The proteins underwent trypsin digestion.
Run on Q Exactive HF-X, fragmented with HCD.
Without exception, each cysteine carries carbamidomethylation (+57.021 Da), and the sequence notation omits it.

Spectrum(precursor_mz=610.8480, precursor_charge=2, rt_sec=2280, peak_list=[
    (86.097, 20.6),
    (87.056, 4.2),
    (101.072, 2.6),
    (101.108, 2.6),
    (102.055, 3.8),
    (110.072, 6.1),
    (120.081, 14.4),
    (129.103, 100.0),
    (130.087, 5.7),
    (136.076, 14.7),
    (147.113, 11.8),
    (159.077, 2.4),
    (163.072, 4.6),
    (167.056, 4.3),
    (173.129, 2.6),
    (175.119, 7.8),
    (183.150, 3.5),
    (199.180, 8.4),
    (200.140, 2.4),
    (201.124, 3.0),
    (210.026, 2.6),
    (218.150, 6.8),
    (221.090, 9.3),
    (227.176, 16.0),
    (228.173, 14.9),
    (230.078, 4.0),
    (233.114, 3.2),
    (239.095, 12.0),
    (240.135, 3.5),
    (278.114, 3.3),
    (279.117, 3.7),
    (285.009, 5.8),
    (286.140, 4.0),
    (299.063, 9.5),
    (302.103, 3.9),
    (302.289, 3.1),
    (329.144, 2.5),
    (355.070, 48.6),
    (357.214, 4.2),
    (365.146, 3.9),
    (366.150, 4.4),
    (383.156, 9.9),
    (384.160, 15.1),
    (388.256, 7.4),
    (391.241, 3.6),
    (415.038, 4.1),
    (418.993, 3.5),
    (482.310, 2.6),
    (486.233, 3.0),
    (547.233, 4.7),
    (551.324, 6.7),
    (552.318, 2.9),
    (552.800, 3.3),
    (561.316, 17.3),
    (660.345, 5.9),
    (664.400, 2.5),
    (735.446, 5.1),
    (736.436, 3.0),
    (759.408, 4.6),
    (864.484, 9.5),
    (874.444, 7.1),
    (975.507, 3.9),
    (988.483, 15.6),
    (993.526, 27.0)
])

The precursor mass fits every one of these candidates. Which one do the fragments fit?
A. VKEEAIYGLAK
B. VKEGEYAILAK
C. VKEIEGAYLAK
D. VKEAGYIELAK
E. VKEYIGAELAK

(A)
Ion matches (b and y): 11 for A, 7 for B, 7 for C, 8 for D and 7 for E.

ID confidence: almost certain, 99%
What each peak is:
L/I immonium 86.097
K immonium 101.108
E immonium 102.055
y1-18 129.103
y1-17 130.087
Y immonium 136.076
y1 147.113
y2-18 200.140
y2-17 201.124
y2 218.150
b2 228.173
b3 357.214
y4 388.256
y5 551.324
y10-17^2 552.800
y10^2 561.316
y6 664.400
y7 735.446
y8 864.484
y9-18 975.507
y9 993.526